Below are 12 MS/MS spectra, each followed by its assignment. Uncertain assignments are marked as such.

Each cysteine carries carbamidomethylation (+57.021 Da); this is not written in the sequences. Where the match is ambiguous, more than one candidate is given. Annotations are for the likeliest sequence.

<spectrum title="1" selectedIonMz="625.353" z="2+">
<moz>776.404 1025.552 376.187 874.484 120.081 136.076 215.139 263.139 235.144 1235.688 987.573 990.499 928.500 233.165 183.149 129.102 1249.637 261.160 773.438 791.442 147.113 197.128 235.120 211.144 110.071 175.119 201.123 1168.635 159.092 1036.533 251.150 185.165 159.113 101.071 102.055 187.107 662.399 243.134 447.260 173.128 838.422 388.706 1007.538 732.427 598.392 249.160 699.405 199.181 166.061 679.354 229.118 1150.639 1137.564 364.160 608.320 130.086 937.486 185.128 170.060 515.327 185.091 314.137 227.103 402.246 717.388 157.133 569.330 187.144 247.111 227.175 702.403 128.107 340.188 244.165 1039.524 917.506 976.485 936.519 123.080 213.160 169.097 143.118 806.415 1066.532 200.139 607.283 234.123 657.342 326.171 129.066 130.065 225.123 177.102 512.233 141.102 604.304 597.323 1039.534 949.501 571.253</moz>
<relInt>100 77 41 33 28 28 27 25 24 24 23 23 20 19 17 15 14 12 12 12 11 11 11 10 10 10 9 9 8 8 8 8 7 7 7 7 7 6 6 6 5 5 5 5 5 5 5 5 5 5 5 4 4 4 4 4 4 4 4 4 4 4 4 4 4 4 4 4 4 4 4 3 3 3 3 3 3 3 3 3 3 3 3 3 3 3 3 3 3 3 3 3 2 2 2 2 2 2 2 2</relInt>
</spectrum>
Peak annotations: 147.113 = y(1), 702.403 = y(6), 773.438 = y(7), 874.484 = y(8), 987.573 = y(9), 1150.639 = y(10), 263.139 = b(2), 129.102 = y(1)-H2O, 130.086 = y(1)-NH3, 200.139 = y(2)-H2O, 201.123 = y(2)-NH3, 235.144 = a(2), 102.055 = imm E, 136.076 = imm Y
What it could be:
  VYITAEELLAK (0.99)
Calculated mass: 1248.6966 Da

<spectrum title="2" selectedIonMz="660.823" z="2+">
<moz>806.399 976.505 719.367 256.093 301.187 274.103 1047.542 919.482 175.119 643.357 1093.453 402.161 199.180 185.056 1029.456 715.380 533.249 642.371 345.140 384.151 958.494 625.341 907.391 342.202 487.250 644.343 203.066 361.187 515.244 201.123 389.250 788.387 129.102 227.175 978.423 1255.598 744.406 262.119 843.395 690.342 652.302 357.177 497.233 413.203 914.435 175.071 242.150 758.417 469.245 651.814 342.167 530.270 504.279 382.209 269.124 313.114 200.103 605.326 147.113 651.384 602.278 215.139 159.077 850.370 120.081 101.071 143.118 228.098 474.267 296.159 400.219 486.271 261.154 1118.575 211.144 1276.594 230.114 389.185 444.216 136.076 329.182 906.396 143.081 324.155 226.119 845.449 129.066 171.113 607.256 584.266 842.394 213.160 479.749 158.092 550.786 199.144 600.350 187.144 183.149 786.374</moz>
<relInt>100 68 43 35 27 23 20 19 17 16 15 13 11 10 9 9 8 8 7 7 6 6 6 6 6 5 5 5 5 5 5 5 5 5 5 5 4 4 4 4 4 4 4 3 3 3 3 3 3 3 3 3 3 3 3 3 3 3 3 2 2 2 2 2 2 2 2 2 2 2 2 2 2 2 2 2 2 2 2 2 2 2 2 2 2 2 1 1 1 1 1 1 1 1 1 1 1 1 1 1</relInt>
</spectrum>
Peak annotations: 175.119 = y(1), 389.250 = y(3), 504.279 = y(4), 605.326 = y(5), 719.367 = y(7), 806.399 = y(8), 919.482 = y(9), 976.505 = y(10), 1047.542 = y(11), 1118.575 = y(12), 203.066 = b(2), 274.103 = b(3), 345.140 = b(4), 402.161 = b(5), 515.244 = b(6), 602.278 = b(7), 158.092 = y(1)-NH3, 486.271 = y(4)-H2O, 487.250 = y(4)-NH3, 788.387 = y(8)-H2O, 958.494 = y(10)-H2O, 479.749 = y(10)-H2O 2+, 550.786 = y(12)-H2O 2+, 185.056 = b(2)-H2O, 256.093 = b(3)-H2O, 384.151 = b(5)-H2O, 497.233 = b(6)-H2O, 584.266 = b(7)-H2O, 175.071 = a(2), 651.814 = p-H2O 2+, 101.071 = internal AG-CO, 129.066 = internal AG, 143.081 = internal AA, 143.118 = internal GL-CO, 159.077 = internal SA, 171.113 = internal GL, 187.144 = internal TL-CO, 200.103 = internal AAG, 201.123 = internal LS, 215.139 = internal TL, 230.114 = internal SAA, 242.150 = internal AGL, 329.182 = internal AGLS
What it could be:
  DSAAGLSGGTDTLR (0.99)
Calculated mass: 1319.6317 Da

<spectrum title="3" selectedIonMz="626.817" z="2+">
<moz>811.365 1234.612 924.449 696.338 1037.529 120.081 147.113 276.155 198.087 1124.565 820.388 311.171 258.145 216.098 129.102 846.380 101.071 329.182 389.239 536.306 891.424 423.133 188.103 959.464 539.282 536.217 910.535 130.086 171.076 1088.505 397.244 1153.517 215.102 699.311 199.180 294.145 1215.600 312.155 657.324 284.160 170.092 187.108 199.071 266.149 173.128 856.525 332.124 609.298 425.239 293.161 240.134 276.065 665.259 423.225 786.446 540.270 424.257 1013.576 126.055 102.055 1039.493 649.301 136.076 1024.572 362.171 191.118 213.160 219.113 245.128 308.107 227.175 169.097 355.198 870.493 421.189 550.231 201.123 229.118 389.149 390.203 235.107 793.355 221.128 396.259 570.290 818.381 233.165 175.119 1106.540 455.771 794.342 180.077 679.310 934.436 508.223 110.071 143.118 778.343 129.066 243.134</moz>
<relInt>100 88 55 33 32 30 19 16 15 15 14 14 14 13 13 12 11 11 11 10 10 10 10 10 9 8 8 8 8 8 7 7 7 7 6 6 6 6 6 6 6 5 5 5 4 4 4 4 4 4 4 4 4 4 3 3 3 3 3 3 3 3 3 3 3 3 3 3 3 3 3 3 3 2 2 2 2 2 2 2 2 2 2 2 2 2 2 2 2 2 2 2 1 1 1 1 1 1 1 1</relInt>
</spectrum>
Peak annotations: 147.113 = y(1), 276.155 = y(2), 389.239 = y(3), 536.306 = y(4), 696.338 = y(5), 811.365 = y(6), 924.449 = y(7), 1037.529 = y(8), 1124.565 = y(9), 216.098 = b(2), 329.182 = b(3), 129.102 = y(1)-H2O, 130.086 = y(1)-NH3, 258.145 = y(2)-H2O, 679.310 = y(5)-NH3, 793.355 = y(6)-H2O, 794.342 = y(6)-NH3, 198.087 = b(2)-H2O, 199.071 = b(2)-NH3, 311.171 = b(3)-H2O, 312.155 = b(3)-NH3, 424.257 = b(4)-H2O, 425.239 = b(4)-NH3, 539.282 = b(5)-H2O, 540.270 = b(5)-NH3, 699.311 = b(6)-H2O, 846.380 = b(7)-H2O, 959.464 = b(8)-H2O, 1088.505 = b(9)-H2O, 101.071 = a(1), 188.103 = a(2), 173.128 = internal SL-CO, 199.180 = internal LI-CO, 201.123 = internal SL, 227.175 = internal LI, 229.118 = internal ID, 243.134 = internal LE, 276.065 = internal DC, 308.107 = internal CF, 389.149 = internal IDC, 390.203 = internal FLE, 421.189 = internal CFL, 423.133 = internal DCF, 536.217 = internal IDCF, 550.231 = internal CFLE, 102.055 = imm E, 120.081 = imm F
What it could be:
  QSLIDCFLEK (0.99)
Calculated mass: 1251.6169 Da

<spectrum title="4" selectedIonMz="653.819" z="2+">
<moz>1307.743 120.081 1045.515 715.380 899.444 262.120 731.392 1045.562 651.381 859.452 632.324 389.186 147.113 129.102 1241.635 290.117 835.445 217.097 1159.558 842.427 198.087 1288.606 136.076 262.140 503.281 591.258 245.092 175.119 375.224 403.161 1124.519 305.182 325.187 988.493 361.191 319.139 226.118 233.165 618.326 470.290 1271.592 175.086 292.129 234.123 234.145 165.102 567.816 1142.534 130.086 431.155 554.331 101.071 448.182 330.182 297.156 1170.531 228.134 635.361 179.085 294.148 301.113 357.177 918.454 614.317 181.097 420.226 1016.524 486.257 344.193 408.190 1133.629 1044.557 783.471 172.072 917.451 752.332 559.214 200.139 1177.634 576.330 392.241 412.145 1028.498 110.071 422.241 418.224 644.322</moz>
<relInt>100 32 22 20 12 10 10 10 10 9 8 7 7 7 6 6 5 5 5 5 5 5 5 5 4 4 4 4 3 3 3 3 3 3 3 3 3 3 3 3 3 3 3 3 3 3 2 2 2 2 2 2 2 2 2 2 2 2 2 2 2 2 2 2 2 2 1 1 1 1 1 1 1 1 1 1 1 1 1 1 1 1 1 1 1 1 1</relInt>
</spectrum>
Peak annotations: 147.113 = y(1), 262.140 = y(2), 375.224 = y(3), 503.281 = y(4), 632.324 = y(5), 731.392 = y(6), 859.452 = y(7), 988.493 = y(8), 1159.558 = y(10), 262.120 = b(2), 319.139 = b(3), 448.182 = b(4), 129.102 = y(1)-H2O, 130.086 = y(1)-NH3, 486.257 = y(4)-NH3, 614.317 = y(5)-H2O, 842.427 = y(7)-NH3, 1028.498 = y(9)-NH3, 245.092 = b(2)-NH3, 431.155 = b(4)-NH3, 559.214 = b(5)-NH3, 234.123 = a(2), 301.113 = internal NGE, 357.177 = internal EQV, 101.071 = imm Q, 120.081 = imm F
What it could be:
  FNGEQVEQLDK (0.99)
Calculated mass: 1305.6201 Da

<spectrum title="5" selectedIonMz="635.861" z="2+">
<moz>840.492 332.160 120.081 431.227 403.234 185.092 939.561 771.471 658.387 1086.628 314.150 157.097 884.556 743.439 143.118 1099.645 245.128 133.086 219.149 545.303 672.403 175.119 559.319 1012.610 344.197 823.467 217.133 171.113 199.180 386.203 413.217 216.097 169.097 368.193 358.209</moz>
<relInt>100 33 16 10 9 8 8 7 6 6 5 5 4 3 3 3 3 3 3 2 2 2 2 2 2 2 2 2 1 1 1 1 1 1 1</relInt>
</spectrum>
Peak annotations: 175.119 = y(1), 559.319 = y(5), 672.403 = y(6), 743.439 = y(7), 840.492 = y(8), 939.561 = y(9), 1086.628 = y(10), 185.092 = b(2), 332.160 = b(3), 431.227 = b(4), 823.467 = y(8)-NH3, 314.150 = b(3)-H2O, 413.217 = b(4)-H2O, 157.097 = a(2), 403.234 = a(4), 169.097 = internal PA, 217.133 = internal PF-CO, 245.128 = internal PF, 344.197 = internal PFV, 120.081 = imm F
What it could be:
  SPFVPALAEALR (0.99)
Calculated mass: 1269.7081 Da

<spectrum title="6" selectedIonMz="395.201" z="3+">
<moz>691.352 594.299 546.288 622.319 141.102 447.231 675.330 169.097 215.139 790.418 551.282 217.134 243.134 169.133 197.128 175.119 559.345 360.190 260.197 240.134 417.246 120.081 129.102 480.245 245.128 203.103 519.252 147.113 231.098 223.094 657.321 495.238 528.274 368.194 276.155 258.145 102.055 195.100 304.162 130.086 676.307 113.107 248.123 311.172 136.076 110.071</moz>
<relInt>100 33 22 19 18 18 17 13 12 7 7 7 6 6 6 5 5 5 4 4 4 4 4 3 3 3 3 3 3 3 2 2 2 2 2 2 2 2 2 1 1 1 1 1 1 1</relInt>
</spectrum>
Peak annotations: 175.119 = y(1), 519.252 = y(5), 495.238 = b(4), 248.123 = b(4) 2+, 110.071 = imm H
What it could be:
  HPLM[Oxidation]VAGTADR (0.70)

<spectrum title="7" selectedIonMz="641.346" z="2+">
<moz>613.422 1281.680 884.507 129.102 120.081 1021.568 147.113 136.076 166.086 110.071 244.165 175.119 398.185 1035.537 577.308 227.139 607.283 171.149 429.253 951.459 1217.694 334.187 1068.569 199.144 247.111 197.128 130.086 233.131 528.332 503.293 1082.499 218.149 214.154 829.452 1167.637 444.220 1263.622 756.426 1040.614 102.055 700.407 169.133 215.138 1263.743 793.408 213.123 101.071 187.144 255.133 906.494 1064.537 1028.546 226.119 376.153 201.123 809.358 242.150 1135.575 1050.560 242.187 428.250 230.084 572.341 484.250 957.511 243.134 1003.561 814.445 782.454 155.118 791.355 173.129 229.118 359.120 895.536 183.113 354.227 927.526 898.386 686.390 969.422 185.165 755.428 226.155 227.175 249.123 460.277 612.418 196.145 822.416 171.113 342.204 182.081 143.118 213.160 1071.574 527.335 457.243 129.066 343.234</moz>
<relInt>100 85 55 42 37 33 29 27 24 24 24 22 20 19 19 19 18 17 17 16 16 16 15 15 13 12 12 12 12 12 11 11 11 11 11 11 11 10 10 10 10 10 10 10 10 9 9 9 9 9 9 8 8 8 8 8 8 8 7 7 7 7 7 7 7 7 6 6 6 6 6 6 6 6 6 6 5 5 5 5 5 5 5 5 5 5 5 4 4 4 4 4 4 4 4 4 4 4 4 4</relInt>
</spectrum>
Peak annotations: 147.113 = y(1), 218.149 = y(2), 460.277 = y(4), 884.507 = y(8), 1021.568 = y(9), 398.185 = b(3), 822.416 = b(7), 951.459 = b(8), 1064.537 = b(9), 1135.575 = b(10), 129.102 = y(1)-H2O, 130.086 = y(1)-NH3, 201.123 = y(2)-NH3, 1003.561 = y(9)-H2O, 197.128 = b(2)-CH4SO, 334.187 = b(3)-CH4SO, 233.131 = a(2), 1281.680 = p, 102.055 = imm E, 110.071 = imm H
What it could be:
  M[Oxidation]IHPVIDELAK (0.99)
Calculated mass: 1280.6799 Da

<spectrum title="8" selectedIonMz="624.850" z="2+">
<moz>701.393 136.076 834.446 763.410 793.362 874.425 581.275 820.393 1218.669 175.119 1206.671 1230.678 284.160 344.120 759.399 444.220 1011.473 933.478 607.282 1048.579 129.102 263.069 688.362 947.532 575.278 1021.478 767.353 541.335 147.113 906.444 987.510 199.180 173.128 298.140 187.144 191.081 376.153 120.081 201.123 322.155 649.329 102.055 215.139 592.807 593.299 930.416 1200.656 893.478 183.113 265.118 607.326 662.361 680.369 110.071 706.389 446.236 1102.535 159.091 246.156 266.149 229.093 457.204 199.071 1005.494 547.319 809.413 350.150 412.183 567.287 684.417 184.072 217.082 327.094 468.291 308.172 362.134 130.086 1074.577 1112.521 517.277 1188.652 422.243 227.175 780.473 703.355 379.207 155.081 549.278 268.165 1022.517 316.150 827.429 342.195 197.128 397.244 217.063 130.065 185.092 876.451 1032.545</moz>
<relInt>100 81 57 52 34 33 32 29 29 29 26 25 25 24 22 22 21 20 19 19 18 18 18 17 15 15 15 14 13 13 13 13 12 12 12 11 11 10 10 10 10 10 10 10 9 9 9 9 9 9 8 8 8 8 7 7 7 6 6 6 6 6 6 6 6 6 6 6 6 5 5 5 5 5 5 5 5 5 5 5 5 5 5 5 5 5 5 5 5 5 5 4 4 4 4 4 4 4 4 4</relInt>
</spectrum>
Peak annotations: 147.113 = y(1), 422.243 = y(4), 607.326 = y(6), 706.389 = y(7), 763.410 = y(8), 834.446 = y(9), 947.532 = y(10), 1048.579 = y(11), 201.123 = b(2), 129.102 = y(1)-H2O, 130.086 = y(1)-NH3, 183.113 = b(2)-H2O, 284.160 = b(3)-H2O, 397.244 = b(4)-H2O, 173.128 = a(2), 120.081 = imm F
What it could be:
  VTTLAGVGQAGFK (0.99)
Calculated mass: 1247.6874 Da

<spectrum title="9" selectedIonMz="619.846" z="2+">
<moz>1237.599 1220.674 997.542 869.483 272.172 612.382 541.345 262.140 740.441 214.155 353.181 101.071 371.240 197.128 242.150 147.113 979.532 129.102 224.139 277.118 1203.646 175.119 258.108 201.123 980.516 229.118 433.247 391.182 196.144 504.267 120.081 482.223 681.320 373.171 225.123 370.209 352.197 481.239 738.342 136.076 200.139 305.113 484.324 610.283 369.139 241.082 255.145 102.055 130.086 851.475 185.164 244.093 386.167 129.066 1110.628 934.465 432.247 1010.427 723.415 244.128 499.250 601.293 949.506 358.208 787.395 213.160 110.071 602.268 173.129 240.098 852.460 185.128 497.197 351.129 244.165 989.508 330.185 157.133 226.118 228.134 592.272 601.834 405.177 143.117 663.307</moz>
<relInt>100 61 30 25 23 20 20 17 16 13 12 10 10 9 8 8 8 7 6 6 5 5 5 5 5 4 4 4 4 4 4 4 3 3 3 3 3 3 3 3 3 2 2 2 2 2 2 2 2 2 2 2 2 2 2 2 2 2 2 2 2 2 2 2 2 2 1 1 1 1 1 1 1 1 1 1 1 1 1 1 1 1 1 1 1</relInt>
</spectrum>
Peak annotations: 175.119 = y(1), 272.172 = y(2), 371.240 = y(3), 484.324 = y(4), 541.345 = y(5), 612.382 = y(6), 740.441 = y(7), 869.483 = y(8), 997.542 = y(9), 1110.628 = y(10), 242.150 = b(2), 370.209 = b(3), 499.250 = b(4), 255.145 = y(2)-NH3, 723.415 = y(7)-NH3, 851.475 = y(8)-H2O, 852.460 = y(8)-NH3, 979.532 = y(9)-H2O, 980.516 = y(9)-NH3, 224.139 = b(2)-H2O, 225.123 = b(2)-NH3, 352.197 = b(3)-H2O, 353.181 = b(3)-NH3, 481.239 = b(4)-H2O, 482.223 = b(4)-NH3, 610.283 = b(5)-NH3, 681.320 = b(6)-NH3, 738.342 = b(7)-NH3, 949.506 = b(9)-H2O, 101.071 = a(1), 214.155 = a(2), 129.066 = internal AG, 185.164 = internal LV-CO, 197.128 = internal VP, 213.160 = internal LV, 240.098 = internal QE-H2O, 258.108 = internal QE, 386.167 = internal QEQ, 102.055 = imm E
What it could be:
  QLQEQAGLVPR (0.99)
Calculated mass: 1237.6779 Da

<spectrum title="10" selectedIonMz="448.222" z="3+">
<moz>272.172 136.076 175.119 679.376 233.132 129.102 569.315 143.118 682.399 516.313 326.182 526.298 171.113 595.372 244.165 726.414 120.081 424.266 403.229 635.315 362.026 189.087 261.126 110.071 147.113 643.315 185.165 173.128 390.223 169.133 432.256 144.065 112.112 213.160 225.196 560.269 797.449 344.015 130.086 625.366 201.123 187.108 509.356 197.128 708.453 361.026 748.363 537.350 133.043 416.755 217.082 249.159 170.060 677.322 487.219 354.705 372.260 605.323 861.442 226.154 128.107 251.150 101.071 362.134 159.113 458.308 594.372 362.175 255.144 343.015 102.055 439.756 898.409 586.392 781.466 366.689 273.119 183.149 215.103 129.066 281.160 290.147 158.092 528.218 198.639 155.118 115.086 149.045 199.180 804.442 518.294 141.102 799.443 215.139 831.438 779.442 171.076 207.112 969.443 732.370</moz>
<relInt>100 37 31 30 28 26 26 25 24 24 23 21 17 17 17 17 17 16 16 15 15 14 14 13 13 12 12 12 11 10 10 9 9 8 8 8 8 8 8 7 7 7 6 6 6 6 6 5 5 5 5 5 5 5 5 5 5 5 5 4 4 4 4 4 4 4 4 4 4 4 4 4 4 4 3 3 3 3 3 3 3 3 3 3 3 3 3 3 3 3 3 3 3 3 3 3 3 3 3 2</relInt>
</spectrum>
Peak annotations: 147.113 = y(1), 244.165 = y(2), 187.108 = y(3) 2+, 898.409 = y(7), 969.443 = y(8), 261.126 = b(2), 129.102 = y(1)-H2O, 130.086 = y(1)-NH3, 226.154 = y(2)-H2O, 197.128 = b(2)-CH4SO, 233.132 = a(2), 102.055 = imm E, 110.071 = imm H, 133.043 = imm C(cam)
What it could be:
  M[Oxidation]ILAHLCDEPK (0.90)
Calculated mass: 1341.6421 Da

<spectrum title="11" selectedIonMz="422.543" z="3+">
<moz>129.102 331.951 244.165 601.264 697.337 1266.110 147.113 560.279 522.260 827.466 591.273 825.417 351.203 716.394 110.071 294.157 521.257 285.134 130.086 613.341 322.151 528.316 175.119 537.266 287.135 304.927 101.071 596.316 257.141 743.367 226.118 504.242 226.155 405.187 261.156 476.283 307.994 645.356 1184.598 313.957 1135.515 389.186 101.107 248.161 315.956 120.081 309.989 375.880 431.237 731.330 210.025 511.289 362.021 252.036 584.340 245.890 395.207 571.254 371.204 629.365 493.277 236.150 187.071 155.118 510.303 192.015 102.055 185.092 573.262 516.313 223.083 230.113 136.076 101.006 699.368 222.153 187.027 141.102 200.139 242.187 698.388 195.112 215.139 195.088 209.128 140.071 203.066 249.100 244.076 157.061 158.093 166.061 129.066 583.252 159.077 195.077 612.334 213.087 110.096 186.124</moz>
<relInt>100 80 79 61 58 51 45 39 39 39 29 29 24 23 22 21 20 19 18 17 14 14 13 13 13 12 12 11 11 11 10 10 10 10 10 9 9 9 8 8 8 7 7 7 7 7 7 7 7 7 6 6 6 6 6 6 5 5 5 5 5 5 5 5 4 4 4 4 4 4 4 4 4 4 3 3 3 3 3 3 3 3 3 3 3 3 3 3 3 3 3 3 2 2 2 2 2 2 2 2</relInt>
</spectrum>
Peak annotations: 147.113 = y(1), 261.156 = y(2), 195.112 = y(3) 2+, 504.242 = y(4), 591.273 = y(5), 242.187 = b(2), 236.150 = b(4) 2+, 528.316 = b(5), 129.102 = y(1)-H2O, 130.086 = y(1)-NH3, 371.204 = y(3)-H2O, 573.262 = y(5)-H2O, 287.135 = y(5)-H2O 2+, 731.330 = y(7)-CH4SO, 510.303 = b(5)-H2O, 511.289 = b(5)-NH3, 698.388 = b(7)-CH4SO, 101.107 = a(1), 101.071 = imm Q
What it could be:
  KLTQGM[Oxidation]SDQNK (0.90)
Calculated mass: 1264.6082 Da

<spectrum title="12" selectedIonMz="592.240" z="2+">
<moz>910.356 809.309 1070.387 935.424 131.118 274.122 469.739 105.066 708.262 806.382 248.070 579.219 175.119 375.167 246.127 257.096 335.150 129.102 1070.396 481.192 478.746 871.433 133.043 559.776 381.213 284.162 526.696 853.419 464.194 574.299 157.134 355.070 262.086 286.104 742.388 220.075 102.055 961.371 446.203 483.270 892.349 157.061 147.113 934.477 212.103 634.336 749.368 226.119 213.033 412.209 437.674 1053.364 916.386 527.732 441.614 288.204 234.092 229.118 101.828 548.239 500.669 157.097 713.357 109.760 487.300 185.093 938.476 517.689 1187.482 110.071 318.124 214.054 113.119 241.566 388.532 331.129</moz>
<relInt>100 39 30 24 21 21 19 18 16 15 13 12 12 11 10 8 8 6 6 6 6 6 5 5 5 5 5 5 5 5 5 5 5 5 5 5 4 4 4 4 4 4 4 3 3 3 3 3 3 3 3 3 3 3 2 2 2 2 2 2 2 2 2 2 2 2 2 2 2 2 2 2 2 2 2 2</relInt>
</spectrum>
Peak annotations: 175.119 = y(1), 335.150 = y(2), 464.194 = y(3), 579.219 = y(4), 708.262 = y(5), 809.309 = y(6), 910.356 = y(7), 1070.387 = y(8), 274.122 = b(2), 375.167 = b(3), 318.124 = y(2)-NH3, 892.349 = y(7)-H2O, 1053.364 = y(8)-NH3, 526.696 = y(8)-H2O 2+, 246.127 = a(2), 234.092 = internal CT-CO, 262.086 = internal CT, 102.055 = imm E, 133.043 = imm C(cam)
What it could be:
  ICTTEDECR (0.99)
Calculated mass: 1182.4645 Da

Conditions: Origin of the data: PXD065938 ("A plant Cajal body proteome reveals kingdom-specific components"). The sample originates from Nicotiana benthamiana. Proteins were proteolysed with trypsin. Note that fragments of known charge are reported as if singly charged.